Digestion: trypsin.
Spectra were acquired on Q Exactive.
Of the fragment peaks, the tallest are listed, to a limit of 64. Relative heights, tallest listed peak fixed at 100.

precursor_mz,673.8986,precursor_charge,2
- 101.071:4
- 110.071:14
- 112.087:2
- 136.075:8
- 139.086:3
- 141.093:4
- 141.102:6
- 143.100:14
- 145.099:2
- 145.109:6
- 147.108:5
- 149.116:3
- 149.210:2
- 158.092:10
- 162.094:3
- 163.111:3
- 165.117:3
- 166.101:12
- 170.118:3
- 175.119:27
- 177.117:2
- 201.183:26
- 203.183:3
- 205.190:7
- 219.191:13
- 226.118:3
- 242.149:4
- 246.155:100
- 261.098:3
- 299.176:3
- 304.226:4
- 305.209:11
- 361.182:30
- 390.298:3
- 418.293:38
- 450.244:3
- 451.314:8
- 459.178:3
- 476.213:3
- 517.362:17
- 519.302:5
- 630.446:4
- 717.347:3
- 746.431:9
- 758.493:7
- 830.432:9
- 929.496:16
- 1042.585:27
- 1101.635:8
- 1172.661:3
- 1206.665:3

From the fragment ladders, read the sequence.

Converting the precursor at m/z 673.8986 (2+) to neutral mass gives 1345.783 Da.

y ladder (C-terminus first), start = water + proton (19.018):
y1 175.119: +156.101 = R
y2 246.155: +71.036 = A
y3 361.182: +115.027 = possibly D
y4 476.213: +115.031 = D
y6 717.347: +241.134 = a gap that may be L/I + Q (this step gives no order)
y7 830.432: +113.085 = L/I
y8 929.496: +99.064 = V
Delta (MH+ - last y): 417.29 = L/I with the terminal +304.21

We read the b series from the N-terminus, starting from a proton (1.007):
b1 418.293: +417.286 = L/I with the terminal +304.21
b2 517.362: +99.069 = V
b3 630.446: +113.084 = L/I
b4 758.493: +128.047 = Q
b? 1101.635: +343.142 = an open gap
b? 1172.661: +71.026 = A
Between the last b ion and the whole peptide (MH+ - H2O): 156.12 = R

b 758.493 plus y 476.213 differs from the neutral mass plus two protons by 113.09 = L/I

So far the sequence reads (+304.21)-LVLQLD<115.027>AR, with masses in place of the unread parts. L = Leu or Ile.

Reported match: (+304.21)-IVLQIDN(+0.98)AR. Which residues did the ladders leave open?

115.027 = N(+0.98) (calculated 115.027)
Calculated mass 1345.787 Da; observed 1345.783 Da.

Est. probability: 99%
Peak identities: 101.07 (imm(Q)); 112.09 (imm(R-NH3)); 158.09 (y1-NH3); 175.12 (y1); 242.15 (int LQ); 246.16 (y2); 305.21 (whole tag); 361.18 (y3); 390.30 (a1); 418.29 (b1); 459.18 (y4-NH3); 476.21 (y4); 517.36 (b2); 630.45 (b3); 717.35 (y6); 758.49 (b4); 830.43 (y7); 929.50 (y8); 1101.64 (b7); 1172.66 (b8)